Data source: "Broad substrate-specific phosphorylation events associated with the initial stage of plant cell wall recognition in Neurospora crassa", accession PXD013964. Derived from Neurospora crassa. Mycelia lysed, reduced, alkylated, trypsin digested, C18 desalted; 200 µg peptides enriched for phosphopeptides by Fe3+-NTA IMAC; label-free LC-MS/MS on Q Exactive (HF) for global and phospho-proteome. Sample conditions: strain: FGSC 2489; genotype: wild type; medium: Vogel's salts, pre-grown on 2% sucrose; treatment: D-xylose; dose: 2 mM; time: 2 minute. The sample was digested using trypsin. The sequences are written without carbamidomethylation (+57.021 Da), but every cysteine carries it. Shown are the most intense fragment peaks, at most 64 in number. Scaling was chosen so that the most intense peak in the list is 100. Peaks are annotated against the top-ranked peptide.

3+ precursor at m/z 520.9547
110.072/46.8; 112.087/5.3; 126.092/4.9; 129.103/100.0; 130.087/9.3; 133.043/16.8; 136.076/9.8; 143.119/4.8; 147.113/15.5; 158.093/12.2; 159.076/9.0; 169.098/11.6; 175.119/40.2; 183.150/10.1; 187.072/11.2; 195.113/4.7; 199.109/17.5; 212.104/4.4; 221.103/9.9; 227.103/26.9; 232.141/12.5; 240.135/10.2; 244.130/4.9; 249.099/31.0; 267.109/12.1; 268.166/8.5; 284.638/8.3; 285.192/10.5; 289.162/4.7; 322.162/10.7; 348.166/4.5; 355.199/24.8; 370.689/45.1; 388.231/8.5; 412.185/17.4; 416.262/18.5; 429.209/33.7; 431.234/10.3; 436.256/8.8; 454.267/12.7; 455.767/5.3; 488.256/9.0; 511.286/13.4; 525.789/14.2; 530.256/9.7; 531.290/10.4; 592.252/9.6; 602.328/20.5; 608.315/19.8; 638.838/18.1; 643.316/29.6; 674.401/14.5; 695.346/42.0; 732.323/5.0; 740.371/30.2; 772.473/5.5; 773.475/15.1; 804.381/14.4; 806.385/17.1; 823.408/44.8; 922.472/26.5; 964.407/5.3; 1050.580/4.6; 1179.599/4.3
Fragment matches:
- 175.12: y1 +R
- 289.16: y2 +N
- 388.23: y3 +V
- 608.32: y5 +GY
- 695.35: y6 +S
- 823.41: y7 +Q
- 922.47: y8 +V
- 1050.58: y9 +K
- 525.79: y9++
- 1179.60: y10 +E
- 638.84: y11++ +P
- 285.19: b3 +KGV
- 511.29: b5 +PE
- 158.09: y1-NH3
- 806.39: y7-NH3
- 169.10: b2-NH3
- 268.17: b3-NH3
- 355.20: PEK internal
- 454.27: VPEK internal
- 112.09: imm(R-NH3)
- 136.08: imm(Y)
ID: KGVPEKVQSGYVNR
ID confidence: 99%
Monoisotopic mass: 1559.8420 Da
Share of listed intensity explained: 33%
Organism: Neurospora crassa